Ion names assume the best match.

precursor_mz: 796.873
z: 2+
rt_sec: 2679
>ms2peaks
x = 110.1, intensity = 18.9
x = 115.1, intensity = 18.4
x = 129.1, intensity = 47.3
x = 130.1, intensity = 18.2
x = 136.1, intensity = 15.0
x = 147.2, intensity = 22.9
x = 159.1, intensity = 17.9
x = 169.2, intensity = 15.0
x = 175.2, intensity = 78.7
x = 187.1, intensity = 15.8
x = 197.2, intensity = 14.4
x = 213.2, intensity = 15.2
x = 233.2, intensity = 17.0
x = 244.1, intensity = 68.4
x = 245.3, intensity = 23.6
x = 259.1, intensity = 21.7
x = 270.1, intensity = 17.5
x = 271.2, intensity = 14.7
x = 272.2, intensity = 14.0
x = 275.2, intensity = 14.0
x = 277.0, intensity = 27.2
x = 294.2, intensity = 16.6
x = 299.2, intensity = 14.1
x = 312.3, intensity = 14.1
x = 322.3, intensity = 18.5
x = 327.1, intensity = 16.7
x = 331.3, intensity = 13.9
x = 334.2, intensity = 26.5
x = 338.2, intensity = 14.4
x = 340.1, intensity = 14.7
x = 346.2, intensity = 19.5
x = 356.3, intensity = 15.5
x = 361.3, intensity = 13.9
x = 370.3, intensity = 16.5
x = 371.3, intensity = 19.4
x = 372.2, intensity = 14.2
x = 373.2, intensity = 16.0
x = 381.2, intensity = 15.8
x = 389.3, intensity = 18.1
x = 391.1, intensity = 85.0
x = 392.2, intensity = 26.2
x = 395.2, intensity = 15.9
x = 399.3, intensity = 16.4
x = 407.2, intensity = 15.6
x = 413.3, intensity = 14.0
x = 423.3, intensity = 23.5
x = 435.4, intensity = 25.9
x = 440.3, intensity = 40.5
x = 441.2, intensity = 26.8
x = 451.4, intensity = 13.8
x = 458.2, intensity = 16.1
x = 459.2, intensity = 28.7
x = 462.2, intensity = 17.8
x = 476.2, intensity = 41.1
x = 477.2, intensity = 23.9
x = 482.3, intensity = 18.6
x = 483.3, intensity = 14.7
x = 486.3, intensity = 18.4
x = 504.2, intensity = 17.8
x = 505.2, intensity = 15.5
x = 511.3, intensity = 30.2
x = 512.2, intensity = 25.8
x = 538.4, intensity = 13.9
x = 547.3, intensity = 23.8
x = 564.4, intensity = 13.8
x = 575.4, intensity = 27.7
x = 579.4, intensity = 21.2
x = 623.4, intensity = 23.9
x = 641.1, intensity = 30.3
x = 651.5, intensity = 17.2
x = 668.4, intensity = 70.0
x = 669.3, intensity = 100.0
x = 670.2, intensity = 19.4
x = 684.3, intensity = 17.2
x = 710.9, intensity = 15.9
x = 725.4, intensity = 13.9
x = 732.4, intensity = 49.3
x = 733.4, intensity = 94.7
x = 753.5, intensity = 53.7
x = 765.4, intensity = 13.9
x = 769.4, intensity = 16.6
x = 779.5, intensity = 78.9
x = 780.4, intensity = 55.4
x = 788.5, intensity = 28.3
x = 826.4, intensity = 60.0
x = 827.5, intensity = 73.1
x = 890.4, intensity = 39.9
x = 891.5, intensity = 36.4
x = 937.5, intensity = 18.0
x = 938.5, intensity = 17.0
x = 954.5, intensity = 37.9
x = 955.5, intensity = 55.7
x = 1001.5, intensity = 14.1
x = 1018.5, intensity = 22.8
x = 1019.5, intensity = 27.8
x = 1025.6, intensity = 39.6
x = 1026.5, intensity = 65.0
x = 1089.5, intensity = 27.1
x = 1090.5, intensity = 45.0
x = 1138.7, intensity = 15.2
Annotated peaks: {"175.2": "y1 +R", "435.4": "y3 +LM(ox)", "564.4": "y4 +E", "732.4": "y6 +PA", "890.4": "y8 +GT", "1018.5": "y9 +Q", "1089.5": "y10 +A", "115.1": "b2 +GG", "244.1": "b3 +E", "391.1": "b4 +M(ox)", "504.2": "b5 +I", "373.2": "b4-H2O", "486.3": "b5-H2O", "476.2": "a5", "547.3": "a6 or y4-NH3", "392.2": "b4 13C"}
ID: GGEM(ox)IAQGTPAELM(ox)R (likely, 65%) or GGEM(ox)IAQGTPAEIM(ox)R (long shot, 35%)
The I/L forms fit the peaks equally well.
Measured neutral mass: 1591.731 Da

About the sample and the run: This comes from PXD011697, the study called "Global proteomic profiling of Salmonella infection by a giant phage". Sample details: organism: Salmonella enterica serovar Typhimurium; material: cells; medium: M9CA medium with glucose. The protease here was trypsin. Note that the instrument was Orbitrap Fusion Lumos. Fragment masses are of low resolution, good to about 0.5 m/z.